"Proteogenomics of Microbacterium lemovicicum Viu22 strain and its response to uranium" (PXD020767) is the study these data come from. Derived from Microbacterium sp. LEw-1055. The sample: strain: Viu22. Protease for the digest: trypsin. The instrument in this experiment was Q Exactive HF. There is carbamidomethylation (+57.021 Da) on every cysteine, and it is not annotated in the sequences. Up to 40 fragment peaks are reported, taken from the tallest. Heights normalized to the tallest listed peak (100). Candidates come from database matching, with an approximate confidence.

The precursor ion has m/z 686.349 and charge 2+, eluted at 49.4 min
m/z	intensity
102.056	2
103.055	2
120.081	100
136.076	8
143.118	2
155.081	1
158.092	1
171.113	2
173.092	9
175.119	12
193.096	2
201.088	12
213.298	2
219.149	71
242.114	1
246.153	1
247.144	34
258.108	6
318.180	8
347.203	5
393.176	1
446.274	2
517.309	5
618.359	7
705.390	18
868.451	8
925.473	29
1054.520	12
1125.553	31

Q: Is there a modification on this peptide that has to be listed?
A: None.

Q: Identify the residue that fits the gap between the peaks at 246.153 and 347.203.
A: Observed difference: 101.050. Matching residue: threonine (T). Residue mass: 101.048.

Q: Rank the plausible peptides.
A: FVAEGYSTAVTAR (0.99)

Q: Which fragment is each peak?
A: 102.06 imm E, 120.08 imm F, 136.08 imm Y, 143.12 int. VA-CO, 155.08 int. TA-H2O, 158.09 y_1-NH3, 171.11 int. VA, 173.09 int. TA, 175.12 y_1, 201.09 int. AE, 219.15 a_2, 246.15 y_2, 247.14 b_2, 258.11 int. AEG, 318.18 b_3, 347.20 y_3, 446.27 y_4, 517.31 y_5, 618.36 y_6, 705.39 y_7, 868.45 y_8, 925.47 y_9, 1054.52 y_10, 1125.55 y_11

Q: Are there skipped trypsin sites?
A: None were missed.

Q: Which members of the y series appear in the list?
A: y1, y2, y3, y4, y5, y6, y7, y8, y9, y10 and y11.

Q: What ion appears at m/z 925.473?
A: At m/z 925.473 the ion is y_9, which denotes the last 9 residues (GYSTAVTAR), charge 1+.